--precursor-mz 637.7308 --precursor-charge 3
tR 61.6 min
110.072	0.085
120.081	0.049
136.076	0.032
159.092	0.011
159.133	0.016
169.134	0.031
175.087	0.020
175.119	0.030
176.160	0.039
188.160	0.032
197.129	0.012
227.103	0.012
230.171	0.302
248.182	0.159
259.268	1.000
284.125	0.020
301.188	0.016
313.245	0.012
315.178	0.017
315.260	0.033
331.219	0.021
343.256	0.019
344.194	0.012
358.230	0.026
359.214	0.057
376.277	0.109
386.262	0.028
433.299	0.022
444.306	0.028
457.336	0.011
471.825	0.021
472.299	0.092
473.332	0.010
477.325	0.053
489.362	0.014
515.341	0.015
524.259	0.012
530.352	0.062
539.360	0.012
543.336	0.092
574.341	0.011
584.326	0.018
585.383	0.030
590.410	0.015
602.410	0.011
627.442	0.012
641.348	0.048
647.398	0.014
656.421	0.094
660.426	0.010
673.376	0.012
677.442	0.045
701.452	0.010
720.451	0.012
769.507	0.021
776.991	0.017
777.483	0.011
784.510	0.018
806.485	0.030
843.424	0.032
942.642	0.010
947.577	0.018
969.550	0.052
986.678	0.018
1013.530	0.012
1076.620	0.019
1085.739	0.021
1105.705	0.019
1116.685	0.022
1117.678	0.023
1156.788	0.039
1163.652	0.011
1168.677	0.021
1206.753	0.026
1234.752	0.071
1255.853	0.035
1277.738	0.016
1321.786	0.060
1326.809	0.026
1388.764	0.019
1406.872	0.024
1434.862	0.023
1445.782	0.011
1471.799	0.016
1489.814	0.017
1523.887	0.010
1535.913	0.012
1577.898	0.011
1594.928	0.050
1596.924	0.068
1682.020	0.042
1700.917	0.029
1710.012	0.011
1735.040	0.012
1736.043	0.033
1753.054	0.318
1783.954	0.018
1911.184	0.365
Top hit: [+229.1629]-ELLK[+229.1629]YESITK[+229.1629], 99%
Molecular formula: C80[13C]12H154N15[15N]3O24 | Precursor error: +0.5 ppm | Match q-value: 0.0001 | Measured neutral mass: 1910.171 Da
Explained peaks: 136.08 is immonium Y; 230.17 is intact tag; 331.22 is a1; 359.21 is b1; 376.28 is y1; 444.31 is a2; 471.83 is b4(2+); 472.30 is b2; 477.33 is y2; 585.38 is b3; 590.41 is y3; 677.44 is y4; 720.45 is y8(2+); 776.99 is y9(2+); 806.49 is y5; 942.64 is b4; 969.55 is y6; 1105.71 is b5; 1206.75 is a6; 1234.75 is b6; 1321.79 is b7; 1326.81 is y7; 1406.87 is a8; 1434.86 is b8; 1535.91 is b9; 1911.18 is p

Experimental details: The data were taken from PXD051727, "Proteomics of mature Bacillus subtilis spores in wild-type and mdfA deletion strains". Sample from Bacillus subtilis PY79. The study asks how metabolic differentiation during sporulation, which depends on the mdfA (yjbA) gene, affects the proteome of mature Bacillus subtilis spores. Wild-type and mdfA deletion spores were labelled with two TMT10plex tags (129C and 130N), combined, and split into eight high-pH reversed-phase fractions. Experimental condition: strain: PY79; material: mature spores; extract: high pH reversed-phase peptide fraction; fraction: 6. Proteins were cut into peptides with trypsin. Instrument = Orbitrap Fusion.